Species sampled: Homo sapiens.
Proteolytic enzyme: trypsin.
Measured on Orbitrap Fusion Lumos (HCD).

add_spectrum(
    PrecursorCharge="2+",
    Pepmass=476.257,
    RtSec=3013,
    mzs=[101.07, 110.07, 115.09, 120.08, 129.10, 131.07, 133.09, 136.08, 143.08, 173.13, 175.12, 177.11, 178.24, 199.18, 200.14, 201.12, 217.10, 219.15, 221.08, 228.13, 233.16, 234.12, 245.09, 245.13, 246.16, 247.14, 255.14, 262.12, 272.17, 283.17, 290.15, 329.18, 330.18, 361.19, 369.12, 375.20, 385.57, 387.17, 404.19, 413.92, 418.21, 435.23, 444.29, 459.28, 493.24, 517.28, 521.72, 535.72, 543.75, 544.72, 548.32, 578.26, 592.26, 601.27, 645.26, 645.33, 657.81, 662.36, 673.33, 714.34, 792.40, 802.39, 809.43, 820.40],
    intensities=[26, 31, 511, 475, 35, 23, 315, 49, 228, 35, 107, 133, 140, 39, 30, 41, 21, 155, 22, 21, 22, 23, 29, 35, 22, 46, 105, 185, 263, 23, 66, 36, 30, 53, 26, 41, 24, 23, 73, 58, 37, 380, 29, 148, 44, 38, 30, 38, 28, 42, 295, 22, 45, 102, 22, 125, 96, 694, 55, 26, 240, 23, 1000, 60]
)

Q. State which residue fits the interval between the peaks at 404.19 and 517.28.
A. Observed 113.09, residue mass 113.08, matched to leucine or isoleucine (L/I).

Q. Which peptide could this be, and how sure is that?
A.
1. (carb)-VFNLYPR - very likely, 85%

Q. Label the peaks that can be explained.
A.
a1 115.09
immonium F 120.08
immonium Y 136.08
b1 143.08
y1 175.12
NL-CO internal 200.14
NL internal 228.13
FN-CO internal 234.12
y2-NH3 255.14
FN internal 262.12
y2 272.17
b2 290.15
FNL internal 375.20
b3-NH3 387.17
b3 404.19
y3-NH3 418.21
y3 435.23
b4 517.28
y4 548.32
y5-NH3 645.33
y5 662.36
y6-NH3 792.40
y6 809.43

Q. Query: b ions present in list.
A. b1, b2, b3 and b4.

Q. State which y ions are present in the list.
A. y1, y2, y3, y4, y5 and y6.

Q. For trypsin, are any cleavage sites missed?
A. None were missed.